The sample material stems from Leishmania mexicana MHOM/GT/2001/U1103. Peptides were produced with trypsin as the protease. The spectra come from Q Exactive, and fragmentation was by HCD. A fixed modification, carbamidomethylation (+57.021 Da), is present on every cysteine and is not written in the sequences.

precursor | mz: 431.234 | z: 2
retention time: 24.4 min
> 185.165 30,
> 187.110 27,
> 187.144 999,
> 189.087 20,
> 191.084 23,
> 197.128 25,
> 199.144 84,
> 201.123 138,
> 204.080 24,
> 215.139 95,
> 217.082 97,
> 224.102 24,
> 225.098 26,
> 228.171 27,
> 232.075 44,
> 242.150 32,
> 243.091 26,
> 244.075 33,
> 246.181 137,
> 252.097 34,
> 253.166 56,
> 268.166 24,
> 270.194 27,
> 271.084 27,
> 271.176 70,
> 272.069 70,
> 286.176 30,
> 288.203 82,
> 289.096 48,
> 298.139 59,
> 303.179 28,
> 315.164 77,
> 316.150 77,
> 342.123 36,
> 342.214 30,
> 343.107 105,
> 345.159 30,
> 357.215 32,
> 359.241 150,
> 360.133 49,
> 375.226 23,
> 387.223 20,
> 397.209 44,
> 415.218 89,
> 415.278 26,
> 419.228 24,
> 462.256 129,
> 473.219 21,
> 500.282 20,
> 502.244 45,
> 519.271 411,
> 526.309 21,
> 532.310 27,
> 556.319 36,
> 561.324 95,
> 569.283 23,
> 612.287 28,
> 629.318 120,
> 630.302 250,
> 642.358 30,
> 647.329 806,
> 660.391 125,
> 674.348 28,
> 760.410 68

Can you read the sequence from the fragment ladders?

The precursor appears at m/z 431.234 with charge 2+; its neutral mass is 860.453 Da.

y ladder from the C-terminus, baseline water + proton = 19.018:
y2 288.203: +269.185 = perhaps L/I + R (order unknown)
y3 359.241: +71.038 = A
y4 519.271: +160.030 = C(+57.02)
y5 647.329: +128.058 = Q
y6 760.410: +113.081 = L/I
What is left from the last y ion to MH+: 101.05 = T

These singly charged ions give only part of the sequence: TLQCA<269.185>. Read L as L or I.

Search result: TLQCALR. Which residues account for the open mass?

Gap 269.185 -> LR (269.185)
Whole peptide: calculated 860.454 Da, measured 860.453.

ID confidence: almost certain
Fragment ions: {"a2": 187.144, "b2-H2O": 197.128, "CA-CO internal": 204.080, "b2": 215.139, "CA internal": 232.075, "LQ internal": 242.150, "y2-H2O": 270.194, "y2-NH3": 271.176, "y2": 288.203, "QC internal": 289.096, "y3-NH3": 342.214, "CAL internal": 345.159, "y3": 359.241, "QCA internal": 360.133, "LQCA internal": 473.219, "y4-NH3": 502.244, "y4": 519.271, "y5-NH3": 630.302, "y5": 647.329, "y6": 760.410}
Probably mixed in: TVVVSEVK/2 at m/z 430.76, with b2 201.123, y2 246.181, y3 375.226, y4 462.256, y5 561.324, y6 660.391